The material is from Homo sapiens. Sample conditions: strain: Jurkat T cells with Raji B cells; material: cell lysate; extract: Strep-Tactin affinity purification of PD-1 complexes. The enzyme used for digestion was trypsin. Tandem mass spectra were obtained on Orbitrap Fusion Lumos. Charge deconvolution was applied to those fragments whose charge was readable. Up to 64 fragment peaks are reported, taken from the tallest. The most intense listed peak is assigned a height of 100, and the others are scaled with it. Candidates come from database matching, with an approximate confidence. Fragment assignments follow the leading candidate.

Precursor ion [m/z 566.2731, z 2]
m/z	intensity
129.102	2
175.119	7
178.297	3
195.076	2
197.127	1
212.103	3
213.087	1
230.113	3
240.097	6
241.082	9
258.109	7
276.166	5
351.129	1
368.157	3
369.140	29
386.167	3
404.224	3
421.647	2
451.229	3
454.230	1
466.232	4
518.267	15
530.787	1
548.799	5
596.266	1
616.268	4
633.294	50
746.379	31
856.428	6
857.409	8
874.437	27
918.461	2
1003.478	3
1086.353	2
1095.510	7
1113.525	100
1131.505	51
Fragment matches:
175.119 y1
276.166 y2
404.224 y3
518.267 y4
633.294 y5
746.379 y6
874.437 y7
1003.478 y8
258.109 b2
386.167 b3
616.268 y5-NH3
856.428 y7-H2O
857.409 y7-NH3
240.097 b2-H2O
241.082 b2-NH3
368.157 b3-H2O
369.140 b3-NH3
596.266 b5-H2O
230.113 a2
Call: QEQIDNQTR
Posterior probability: 99%
Close rivals: none close
PTMs: none; Elemental formula: C44H74N16O19; Calculated monoisotopic mass: 1130.5316 Da; Mass error: +0.0 ppm; Intensity explained: 54%; Cleavages seen: 8 of 8; Protein: Spectrin alpha chain, non-erythrocytic 1 (SPTAN1, Q13813); Protein positions: 1046-1054; Organism: Homo sapiens; Precursor neutral mass: 1130.532 Da